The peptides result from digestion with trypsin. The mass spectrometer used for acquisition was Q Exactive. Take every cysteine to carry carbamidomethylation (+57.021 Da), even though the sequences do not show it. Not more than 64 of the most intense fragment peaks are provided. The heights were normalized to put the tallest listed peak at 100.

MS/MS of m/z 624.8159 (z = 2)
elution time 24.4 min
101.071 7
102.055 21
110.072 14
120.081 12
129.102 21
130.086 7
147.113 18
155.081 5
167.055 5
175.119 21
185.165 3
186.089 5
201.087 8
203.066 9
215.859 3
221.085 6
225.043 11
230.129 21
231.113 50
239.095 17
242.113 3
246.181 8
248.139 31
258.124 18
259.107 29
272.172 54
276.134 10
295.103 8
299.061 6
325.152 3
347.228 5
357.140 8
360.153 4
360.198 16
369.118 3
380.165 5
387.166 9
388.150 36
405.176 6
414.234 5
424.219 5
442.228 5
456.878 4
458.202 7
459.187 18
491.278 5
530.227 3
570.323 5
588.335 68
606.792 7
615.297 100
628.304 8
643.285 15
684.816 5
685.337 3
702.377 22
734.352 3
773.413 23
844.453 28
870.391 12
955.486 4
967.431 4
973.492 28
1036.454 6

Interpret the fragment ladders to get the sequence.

Precursor (2+) at m/z 624.8159: neutral mass 1247.617 Da.

The y-ion series, read from the C-terminus, with a start of 19.018 (water plus a proton):
y1 147.113: +128.095 = K
y2 246.181: +99.068 = V
y3 347.228: +101.047 = T
y5 491.278: +144.050 = a mass that would fit G + S
y6 588.335: +97.057 = P
y7 702.377: +114.042 = N
y8 773.413: +71.036 = A
y9 844.453: +71.040 = A
y10 973.492: +129.039 = E
End of the y ladder to MH+: 275.13 = a mass that would fit F + Q, or K + M(+15.99)

b series (read from the N-terminus; start 1.007, a proton):
b2 276.134: +275.127 = a mass that would fit F + Q, or K + M(+15.99)
b3 405.176: +129.042 = E

So far the sequence reads {275.127}EAANP{144.050}TVK, with masses in place of the unread parts.

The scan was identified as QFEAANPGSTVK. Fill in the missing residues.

The gap of 275.127 is QF, calculated 275.127.
The gap of 144.050 is GS, calculated 144.053.
Total: 1247.615 Da calculated, 1247.617 Da from the precursor.

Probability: 99%
Peak annotations:
y6: 588.34
b3-NH3: 388.15
a2: 248.14
b2-NH3: 259.11
y10: 973.49
y9: 844.45
y8: 773.41
y7: 702.38
y1-H2O: 129.10
imm(E): 102.06
b2-H2O: 258.12
b4-NH3: 459.19
y1: 147.11
b6-H2O: 643.29
imm(F): 120.08
b2: 276.13
b3-H2O: 387.17
y2: 246.18
EA internal: 201.09
a1: 101.07
y1-NH3: 130.09
b4-H2O: 458.20
b3: 405.18
PGSTV internal: 442.23
PG internal: 155.08
y6-H2O: 570.32
y5: 491.28
y3: 347.23
y10-H2O: 955.49
PGS internal: 242.11
b5-NH3: 530.23